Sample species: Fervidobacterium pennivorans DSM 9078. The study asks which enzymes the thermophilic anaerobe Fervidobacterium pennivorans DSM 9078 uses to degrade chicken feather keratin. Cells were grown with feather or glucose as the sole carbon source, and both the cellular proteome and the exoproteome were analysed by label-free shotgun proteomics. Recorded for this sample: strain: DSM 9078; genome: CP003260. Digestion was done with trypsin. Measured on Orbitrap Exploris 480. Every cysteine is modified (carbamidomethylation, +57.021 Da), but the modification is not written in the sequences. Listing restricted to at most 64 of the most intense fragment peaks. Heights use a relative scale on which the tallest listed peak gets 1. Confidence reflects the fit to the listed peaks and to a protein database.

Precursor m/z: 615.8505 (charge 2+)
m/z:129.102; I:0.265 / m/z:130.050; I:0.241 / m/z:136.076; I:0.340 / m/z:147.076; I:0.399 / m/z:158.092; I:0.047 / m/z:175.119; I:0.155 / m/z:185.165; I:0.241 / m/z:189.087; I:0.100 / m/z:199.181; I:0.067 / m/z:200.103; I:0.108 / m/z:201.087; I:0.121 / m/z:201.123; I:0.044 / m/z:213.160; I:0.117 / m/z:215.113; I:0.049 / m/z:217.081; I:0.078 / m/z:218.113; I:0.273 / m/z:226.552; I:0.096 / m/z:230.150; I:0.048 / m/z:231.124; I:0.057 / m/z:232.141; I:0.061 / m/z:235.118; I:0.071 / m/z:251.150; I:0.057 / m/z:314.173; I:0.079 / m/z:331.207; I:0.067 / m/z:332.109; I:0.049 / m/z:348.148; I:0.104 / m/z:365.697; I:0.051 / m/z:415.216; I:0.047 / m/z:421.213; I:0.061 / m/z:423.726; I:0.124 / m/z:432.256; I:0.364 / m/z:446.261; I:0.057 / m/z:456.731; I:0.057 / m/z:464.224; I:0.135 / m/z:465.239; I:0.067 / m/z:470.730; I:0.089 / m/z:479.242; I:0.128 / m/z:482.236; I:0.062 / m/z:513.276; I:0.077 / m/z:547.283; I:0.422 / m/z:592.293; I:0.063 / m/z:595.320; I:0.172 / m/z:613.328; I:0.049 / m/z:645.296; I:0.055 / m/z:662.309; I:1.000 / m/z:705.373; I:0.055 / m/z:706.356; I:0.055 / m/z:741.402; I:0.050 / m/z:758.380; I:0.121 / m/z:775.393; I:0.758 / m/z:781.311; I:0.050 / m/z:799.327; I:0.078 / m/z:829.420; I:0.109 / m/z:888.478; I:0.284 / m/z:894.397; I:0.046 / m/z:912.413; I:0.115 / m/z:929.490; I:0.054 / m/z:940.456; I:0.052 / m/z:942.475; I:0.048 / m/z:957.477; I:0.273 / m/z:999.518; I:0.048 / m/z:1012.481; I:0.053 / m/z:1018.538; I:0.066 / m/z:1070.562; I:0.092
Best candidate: VIAELITKETN, uncertain
Assigned peaks: 592.293 = y5, 705.373 = y6, 1018.538 = y9, 213.160 = b2, 217.081 = y2-NH3, 929.490 = y8-H2O, 185.165 = a2